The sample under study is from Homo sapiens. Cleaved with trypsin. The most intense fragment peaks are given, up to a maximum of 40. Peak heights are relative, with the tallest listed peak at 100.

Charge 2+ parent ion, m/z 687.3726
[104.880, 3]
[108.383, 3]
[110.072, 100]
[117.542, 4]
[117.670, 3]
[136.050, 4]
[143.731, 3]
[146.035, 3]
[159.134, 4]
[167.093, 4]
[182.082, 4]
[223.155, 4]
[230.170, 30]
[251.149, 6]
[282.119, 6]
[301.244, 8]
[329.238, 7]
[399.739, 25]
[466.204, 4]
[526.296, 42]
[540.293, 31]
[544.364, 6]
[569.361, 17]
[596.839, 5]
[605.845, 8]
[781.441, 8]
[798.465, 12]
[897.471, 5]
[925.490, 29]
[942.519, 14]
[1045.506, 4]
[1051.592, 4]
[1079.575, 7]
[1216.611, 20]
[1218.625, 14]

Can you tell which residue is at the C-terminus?
Y = tyrosine.

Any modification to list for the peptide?
Yes, it is modified: a TMT 6/10/11-plex tag on the N-terminus.

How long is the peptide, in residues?
The peptide is 10 residues long.

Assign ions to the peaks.
* 182.082 = y1
* 1045.506 = y9
* 329.238 = b1
* 798.465 = b5
* 399.739 = b5^2+
* 942.519 = b7
* 1079.575 = b8
* 540.293 = b8^2+
* 596.839 = b9^2+
* 569.361 = b3-17
* 781.441 = b5-17
* 925.490 = b7-17
* 301.244 = a1
* 223.155 = internal-HL-28
* 251.149 = internal-HL
* 282.119 = internal-SGH
* 110.072 = immonium H
* 230.170 = cleaved tag

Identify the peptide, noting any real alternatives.
(+229.16)-VTRPDSGHLY, secure, 98%

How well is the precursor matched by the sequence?
m/z (calc) = 687.3724; error = +0.3 ppm.

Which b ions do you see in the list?
b1, b5, b7, b8 and b9.

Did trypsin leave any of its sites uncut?
No missed sites.